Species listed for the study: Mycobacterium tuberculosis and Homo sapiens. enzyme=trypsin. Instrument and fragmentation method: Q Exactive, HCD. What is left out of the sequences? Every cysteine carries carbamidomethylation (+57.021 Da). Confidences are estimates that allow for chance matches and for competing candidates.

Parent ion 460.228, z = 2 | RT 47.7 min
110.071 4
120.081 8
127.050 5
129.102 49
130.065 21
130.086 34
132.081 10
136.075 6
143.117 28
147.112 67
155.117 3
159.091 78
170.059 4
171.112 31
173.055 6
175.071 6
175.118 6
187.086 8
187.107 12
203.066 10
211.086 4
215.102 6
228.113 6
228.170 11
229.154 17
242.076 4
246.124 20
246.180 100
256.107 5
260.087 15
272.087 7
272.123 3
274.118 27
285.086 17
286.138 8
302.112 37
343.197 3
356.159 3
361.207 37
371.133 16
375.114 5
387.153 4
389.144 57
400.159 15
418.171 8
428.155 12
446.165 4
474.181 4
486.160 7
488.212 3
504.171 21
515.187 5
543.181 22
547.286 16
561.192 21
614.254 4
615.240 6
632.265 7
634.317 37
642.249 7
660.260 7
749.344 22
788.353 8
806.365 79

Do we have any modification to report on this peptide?
None.

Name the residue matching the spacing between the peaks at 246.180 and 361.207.
Here the gap is 115.027, a match for aspartate (D) with its residue mass of 115.027.

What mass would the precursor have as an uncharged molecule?
From (m/z − 1.00728) × 2 we get 918.441 Da.

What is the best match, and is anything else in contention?
LGDSWDVK, almost certain

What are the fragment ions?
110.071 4 ?
120.081 8 ?
127.050 5 ?
129.102 49 y1-H2O
130.065 21 ?
130.086 34 y1-NH3
132.081 10 ?
136.075 6 ?
143.117 28 a2
147.112 67 y1
155.117 3 ?
159.091 78 W immonium
170.059 4 ?
171.112 31 b2
173.055 6 int GD
175.071 6 int DS-CO
175.118 6 ?
187.086 8 ?
187.107 12 int DV-CO
203.066 10 int DS
211.086 4 ?
215.102 6 int DV
228.113 6 ?
228.170 11 y2-H2O
229.154 17 y2-NH3
242.076 4 int GDS-H2O
246.124 20 int SW-CO
246.180 100 y2
256.107 5 int SW-H2O
260.087 15 int GDS
272.087 7 ?
272.123 3 ?
274.118 27 int SW
285.086 17 ?
286.138 8 b3
302.112 37 int WD
343.197 3 y3-H2O
356.159 3 ?
361.207 37 y3
371.133 16 int DSW-H2O
375.114 5 ?
387.153 4 ?
389.144 57 int DSW
400.159 15 ?
418.171 8 ?
428.155 12 ?
446.165 4 int GDSW
474.181 4 ?
486.160 7 ?
488.212 3 int SWDV
504.171 21 int DSWD
515.187 5 ?
543.181 22 ?
547.286 16 y4
561.192 21 ?
614.254 4 ?
615.240 6 ?
632.265 7 ?
634.317 37 y5
642.249 7 ?
660.260 7 ?
749.344 22 y6
788.353 8 y7-H2O
806.365 79 y7

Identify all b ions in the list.
b2 and b3.

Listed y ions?
y1, y2, y3, y4, y5, y6 and y7.

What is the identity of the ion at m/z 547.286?
Identity of m/z 547.286: y4 - the last 4 residues (WDVK), charge 1+.

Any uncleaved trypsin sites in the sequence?
Count: 0.